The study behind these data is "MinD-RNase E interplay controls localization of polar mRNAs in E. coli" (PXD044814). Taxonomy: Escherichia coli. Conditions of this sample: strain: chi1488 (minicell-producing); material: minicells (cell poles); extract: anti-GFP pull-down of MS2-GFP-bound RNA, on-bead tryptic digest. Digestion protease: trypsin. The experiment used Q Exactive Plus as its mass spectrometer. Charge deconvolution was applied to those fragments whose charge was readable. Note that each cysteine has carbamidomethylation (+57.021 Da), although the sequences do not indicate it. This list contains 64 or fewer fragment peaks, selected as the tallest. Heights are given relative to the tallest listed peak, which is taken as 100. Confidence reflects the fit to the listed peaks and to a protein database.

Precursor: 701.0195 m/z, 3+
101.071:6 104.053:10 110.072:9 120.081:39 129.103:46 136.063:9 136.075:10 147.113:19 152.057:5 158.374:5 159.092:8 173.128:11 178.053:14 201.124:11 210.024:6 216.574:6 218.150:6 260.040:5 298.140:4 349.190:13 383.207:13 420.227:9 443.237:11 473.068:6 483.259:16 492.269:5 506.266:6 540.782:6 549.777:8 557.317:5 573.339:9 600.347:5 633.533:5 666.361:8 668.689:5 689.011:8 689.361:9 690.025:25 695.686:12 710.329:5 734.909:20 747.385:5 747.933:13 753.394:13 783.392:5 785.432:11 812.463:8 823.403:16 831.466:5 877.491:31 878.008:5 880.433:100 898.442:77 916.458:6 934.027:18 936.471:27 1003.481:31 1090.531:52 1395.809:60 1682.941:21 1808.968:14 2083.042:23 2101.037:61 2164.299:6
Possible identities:
* EGFKIAHDISSYSFVAMAK (prob. 99%)
Theoretical neutral mass: 2100.0350 Da | Precursor error: +0.8 ppm | Explained intensity: 53% | Bond coverage: 10 of 18 | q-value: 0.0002 | From protein: Enoyl-[acyl-carrier-protein] reductase [NADH] FabI (fabI, P0AEK5) | Protein's organism: Escherichia coli | Precursor neutral mass: 2100.037 Da
Peak assignments: 104.053 [imm(M)], 110.072 [imm(H)], 120.081 [imm(F)], 129.103 [y1-H2O], 136.075 [imm(Y)], 147.113 [y1], 201.124 [y2-NH3], 218.150 [y2], 349.190 [y3], 383.207 [b7-H2O++], 420.227 [y4], 506.266 [b9++], 540.782 [b10-H2O++], 549.777 [b10++], 666.361 [y6], 753.394 [y7], 880.433 [b8-H2O], 898.442 [b8], 916.458 [y8], 1003.481 [y9], 1090.531 [y10], 2101.037 [precursor]